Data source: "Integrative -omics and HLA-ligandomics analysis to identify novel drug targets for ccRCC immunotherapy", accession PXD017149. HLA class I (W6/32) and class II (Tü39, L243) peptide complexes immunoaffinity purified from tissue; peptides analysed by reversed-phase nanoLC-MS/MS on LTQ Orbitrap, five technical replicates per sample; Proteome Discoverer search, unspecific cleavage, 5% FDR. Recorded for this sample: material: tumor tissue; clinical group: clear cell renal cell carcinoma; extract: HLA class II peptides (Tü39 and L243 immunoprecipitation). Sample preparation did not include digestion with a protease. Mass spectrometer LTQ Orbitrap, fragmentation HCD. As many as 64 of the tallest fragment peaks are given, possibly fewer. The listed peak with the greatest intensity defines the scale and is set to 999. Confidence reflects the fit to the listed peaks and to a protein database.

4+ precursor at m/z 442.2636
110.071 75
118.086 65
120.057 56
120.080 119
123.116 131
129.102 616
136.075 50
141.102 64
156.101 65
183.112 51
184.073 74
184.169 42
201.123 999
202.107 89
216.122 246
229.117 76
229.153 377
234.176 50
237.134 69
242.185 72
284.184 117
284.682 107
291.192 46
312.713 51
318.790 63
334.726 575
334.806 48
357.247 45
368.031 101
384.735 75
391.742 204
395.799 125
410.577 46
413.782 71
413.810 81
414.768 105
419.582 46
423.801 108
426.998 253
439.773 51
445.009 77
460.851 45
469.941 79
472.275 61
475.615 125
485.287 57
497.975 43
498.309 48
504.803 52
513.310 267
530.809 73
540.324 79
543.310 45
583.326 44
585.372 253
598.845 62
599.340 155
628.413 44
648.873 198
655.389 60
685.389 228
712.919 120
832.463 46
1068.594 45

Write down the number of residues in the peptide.
Number of residues: 15.

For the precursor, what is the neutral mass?
From (m/z − 1.00728) × 4 we get 1765.025 Da.

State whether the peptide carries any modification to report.
The answer is no.

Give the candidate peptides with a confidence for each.
DIIKVHFKNKADKPL
Confidence: 99%
Close rivals: n/a

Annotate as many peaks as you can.
a2	201.12
y2	229.15
y11^2	648.87
y10^2	599.34
y12^3	475.62
y12^2	712.92
imm(F)	120.08
b2	229.12
imm(H)	110.07
y9^2	530.81
y4	472.28
y5	543.31
y3	357.25